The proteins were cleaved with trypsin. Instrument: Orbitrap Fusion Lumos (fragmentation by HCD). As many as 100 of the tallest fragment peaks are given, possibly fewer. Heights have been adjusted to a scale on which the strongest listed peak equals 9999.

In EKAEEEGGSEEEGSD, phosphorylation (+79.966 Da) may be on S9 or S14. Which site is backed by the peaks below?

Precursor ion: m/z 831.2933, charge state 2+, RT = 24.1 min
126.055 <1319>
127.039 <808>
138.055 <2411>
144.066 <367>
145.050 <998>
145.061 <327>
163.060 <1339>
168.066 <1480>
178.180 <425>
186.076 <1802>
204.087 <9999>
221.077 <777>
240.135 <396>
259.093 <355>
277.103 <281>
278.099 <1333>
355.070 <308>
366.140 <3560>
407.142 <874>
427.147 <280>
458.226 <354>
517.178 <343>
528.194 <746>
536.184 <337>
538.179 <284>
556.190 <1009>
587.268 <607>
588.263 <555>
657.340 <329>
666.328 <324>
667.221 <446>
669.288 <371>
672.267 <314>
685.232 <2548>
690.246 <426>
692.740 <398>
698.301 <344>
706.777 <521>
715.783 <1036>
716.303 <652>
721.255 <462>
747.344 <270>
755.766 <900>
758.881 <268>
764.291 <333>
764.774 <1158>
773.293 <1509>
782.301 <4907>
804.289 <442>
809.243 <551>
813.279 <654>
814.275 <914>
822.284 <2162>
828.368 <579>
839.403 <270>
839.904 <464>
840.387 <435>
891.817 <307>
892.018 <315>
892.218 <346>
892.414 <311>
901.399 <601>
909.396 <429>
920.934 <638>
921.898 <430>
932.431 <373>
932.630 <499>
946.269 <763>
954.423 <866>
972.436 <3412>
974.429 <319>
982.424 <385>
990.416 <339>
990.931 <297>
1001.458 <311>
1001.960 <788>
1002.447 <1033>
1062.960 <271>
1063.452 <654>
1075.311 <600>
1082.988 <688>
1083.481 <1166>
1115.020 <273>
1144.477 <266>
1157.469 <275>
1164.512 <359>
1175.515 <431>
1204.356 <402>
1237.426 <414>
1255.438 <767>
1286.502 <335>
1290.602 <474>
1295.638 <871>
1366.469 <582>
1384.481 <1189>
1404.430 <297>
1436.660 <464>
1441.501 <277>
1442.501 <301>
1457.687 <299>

The modification must be on S9, not on S14, to fit y3 at 278.099, y4 at 407.142 and b12 at 1384.481. The modification is located at S9, i.e. EKAEEEGGS[Phospho]EEEGSD.

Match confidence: 0.99
Peak annotations:
- y2, 221.077
- y3, 278.099
- y4, 407.142
- y5, 536.184
- y9, 946.269
- y10, 1075.311
- y11, 1204.356
- y13, 1404.430
- b4, 458.226
- b5, 587.268
- b11, 1255.438
- b12, 1384.481
- b12++, 692.740
- b13, 1441.501
- b13++, 721.255
- b14++, 764.774
- b2-H2O, 240.135
- b6-H2O, 698.301
- b11-H3PO4, 1157.469
- b11-H2O, 1237.426
- b12-H3PO4, 1286.502
- b12-H2O, 1366.469
- b13-H3PO4++, 672.267
- b14-H3PO4++, 715.783
- b14-H2O++, 755.766
- precursor-H3PO4++, 782.301
- precursor-H2O++, 822.284
- b13 isotope, 1442.501